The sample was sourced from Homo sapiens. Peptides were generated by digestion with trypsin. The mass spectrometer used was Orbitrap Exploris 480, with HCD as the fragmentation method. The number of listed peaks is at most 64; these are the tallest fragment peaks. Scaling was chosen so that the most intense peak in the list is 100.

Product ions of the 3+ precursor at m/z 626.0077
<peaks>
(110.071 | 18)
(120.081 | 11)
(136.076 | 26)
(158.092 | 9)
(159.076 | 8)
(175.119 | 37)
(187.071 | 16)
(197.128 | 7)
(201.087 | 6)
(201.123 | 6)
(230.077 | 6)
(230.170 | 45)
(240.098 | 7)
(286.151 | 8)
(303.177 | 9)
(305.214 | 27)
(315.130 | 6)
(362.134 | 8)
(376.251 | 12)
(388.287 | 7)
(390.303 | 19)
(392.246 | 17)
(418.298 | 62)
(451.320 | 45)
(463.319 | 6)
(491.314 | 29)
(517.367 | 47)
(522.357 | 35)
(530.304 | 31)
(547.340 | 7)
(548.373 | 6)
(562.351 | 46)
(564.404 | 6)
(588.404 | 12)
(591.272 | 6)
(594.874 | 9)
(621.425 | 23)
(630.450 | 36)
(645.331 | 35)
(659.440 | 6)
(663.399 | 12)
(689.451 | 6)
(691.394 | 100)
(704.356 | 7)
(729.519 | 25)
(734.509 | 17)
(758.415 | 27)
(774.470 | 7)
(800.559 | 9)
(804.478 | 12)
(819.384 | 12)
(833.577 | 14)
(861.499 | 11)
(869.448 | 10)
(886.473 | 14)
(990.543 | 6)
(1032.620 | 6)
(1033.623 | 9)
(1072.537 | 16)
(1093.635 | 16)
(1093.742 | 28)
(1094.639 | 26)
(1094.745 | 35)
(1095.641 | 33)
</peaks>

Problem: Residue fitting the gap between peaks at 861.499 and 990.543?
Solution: The two peaks differ by 129.044; this matches glutamate (E), residue mass 129.043.

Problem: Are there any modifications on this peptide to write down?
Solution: Yes - a TMTpro tag on the N-terminus.

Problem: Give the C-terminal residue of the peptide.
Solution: R, arginine.

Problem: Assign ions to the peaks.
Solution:
ion	m/z
y1	175.119
y2	303.177
y4	530.304
y5	645.331
y6	758.415
y7	886.473
y9	1072.537
b1	392.246
b2	491.314
b3	562.351
b4	691.394
b5	804.478
b6	861.499
b7	990.543
y1-NH3	158.092
y2-NH3	286.151
y7-NH3	869.448
a2	463.319
a4	663.399
int(GEQ)	315.130
whole tag	305.214

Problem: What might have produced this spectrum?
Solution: (tmtpro)-SVAELGEQIDNLQR [99%]

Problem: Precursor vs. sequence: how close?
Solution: That is an error of -0.5 ppm, since the calculated m/z is 626.0080.

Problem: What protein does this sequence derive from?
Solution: Myosin-2 (MYH2, Q9UKX2), residues 1205 to 1218 (not unique: other genes encoding it, 5).

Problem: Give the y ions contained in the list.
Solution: y1, y2, y4, y5, y6, y7 and y9.